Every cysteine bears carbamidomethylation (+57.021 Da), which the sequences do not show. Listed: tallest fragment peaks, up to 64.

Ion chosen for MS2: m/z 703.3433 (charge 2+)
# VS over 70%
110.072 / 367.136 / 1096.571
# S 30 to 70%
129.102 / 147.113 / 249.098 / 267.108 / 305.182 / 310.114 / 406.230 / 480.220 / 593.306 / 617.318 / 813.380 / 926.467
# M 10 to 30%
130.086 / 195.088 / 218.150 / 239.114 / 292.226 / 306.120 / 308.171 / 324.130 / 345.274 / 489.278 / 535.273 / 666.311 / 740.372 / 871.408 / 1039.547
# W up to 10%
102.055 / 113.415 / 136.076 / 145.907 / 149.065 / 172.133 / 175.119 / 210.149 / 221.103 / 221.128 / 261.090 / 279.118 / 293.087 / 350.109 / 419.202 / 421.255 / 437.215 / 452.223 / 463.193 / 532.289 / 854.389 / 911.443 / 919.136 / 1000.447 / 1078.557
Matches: {"[+43.0058]-EHGLIFMETSAK": "highly likely, 90%"}
Mods: carbamylation on the N-terminus | Molecular formula: C61H96N16O20S | Calculated monoisotopic mass: 1404.6708 Da | Precursor mass error: +0.9 ppm | Share of listed intensity explained: 77% | Bond coverage: 11 of 11 | Measured neutral mass: 1404.672 Da | Order taken from the database: none
Labelled peaks:
mz,ion
102.055,Imm-E
110.072,Imm-H
129.102,y1-H2O
130.086,y1-NH3
147.113,y1
195.088,internal HG
218.150,y2
261.090,internal ME
279.118,internal FM
305.182,y3
308.171,internal HGL
310.114,b2
367.136,b3
406.230,y4
421.255,internal HGLI
452.223,a4
480.220,b4
535.273,y5
593.306,b5
617.318,y11(2+)
666.311,y6
740.372,b6
813.380,y7
871.408,b7
926.467,y8
1000.447,b8
1039.547,y9
1078.557,y10-H2O
1096.571,y10

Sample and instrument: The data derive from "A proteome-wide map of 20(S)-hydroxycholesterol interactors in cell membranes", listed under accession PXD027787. The sample was prepared from Mus musculus. Sample conditions: strain: NIH3T3; material: cell lysate; extract: biotinylated 20(S)-hydroxycholesterol probe pulldown. The peptides result from digestion with trypsin. Fragment ions were generated by HCD.